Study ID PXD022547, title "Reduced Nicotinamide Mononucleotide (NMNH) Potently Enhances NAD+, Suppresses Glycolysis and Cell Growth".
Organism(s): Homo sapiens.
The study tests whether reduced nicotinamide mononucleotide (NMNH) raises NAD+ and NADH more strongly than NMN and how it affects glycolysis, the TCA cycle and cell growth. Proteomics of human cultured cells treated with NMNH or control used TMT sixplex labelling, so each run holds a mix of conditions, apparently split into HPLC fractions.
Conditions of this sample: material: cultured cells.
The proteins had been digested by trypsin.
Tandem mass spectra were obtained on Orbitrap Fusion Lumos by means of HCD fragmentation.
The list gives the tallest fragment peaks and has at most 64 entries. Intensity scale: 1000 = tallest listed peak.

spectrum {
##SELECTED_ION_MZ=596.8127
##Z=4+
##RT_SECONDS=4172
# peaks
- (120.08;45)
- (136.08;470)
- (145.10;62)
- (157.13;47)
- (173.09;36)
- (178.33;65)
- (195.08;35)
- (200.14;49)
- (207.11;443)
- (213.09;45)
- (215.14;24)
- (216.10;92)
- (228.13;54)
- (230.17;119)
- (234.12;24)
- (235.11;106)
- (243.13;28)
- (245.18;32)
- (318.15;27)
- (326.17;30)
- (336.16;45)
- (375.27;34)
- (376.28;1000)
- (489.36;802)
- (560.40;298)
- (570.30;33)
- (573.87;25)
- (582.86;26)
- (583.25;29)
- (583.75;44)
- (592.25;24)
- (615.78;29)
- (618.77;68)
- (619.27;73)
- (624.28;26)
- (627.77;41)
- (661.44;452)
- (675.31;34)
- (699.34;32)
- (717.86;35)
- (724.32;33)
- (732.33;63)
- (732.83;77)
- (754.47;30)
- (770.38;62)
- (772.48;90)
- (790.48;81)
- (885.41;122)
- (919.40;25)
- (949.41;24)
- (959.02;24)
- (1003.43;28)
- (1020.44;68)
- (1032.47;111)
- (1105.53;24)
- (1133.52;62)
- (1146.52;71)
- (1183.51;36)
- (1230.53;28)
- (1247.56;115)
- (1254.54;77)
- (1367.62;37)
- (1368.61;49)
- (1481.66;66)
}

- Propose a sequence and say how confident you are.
  AYTNFDAERDALNIETAIK(+229.16)
Match probability: 99%

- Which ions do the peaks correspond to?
    120.08 imm. F
  136.08 imm. Y
  145.10 int TA-CO
  173.09 int TA
  200.14 int LN-CO
  207.11 a2
  215.14 int IE-CO
  216.10 int TN
  228.13 int LN
  230.17 intact tag
  235.11 b2
  243.13 int IE
  245.18 y2++
  318.15 b3-H2O
  336.16 b3
  376.28 y1
  489.36 y2
  560.40 y3
  583.25 b10-H2O++
  583.75 b10-NH3++
  592.25 b10++
  618.77 b11-H2O++
  619.27 b11-H2O++ isotope
  627.77 b11++
  661.44 y4
  675.31 b12-H2O++
  732.33 b13-H2O++
  732.83 b13-NH3++
  772.48 y5-H2O
  790.48 y5
  959.02 y15-H2O++
  1183.51 b10
  1254.54 b11
  1367.62 b12
  1368.61 b12 isotope
  1481.66 b13

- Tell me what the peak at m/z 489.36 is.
  Peak at m/z 489.36, assigned y2: the last 2 residues (IK), charge 1+.

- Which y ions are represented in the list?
  y1, y2, y3, y4 and y5.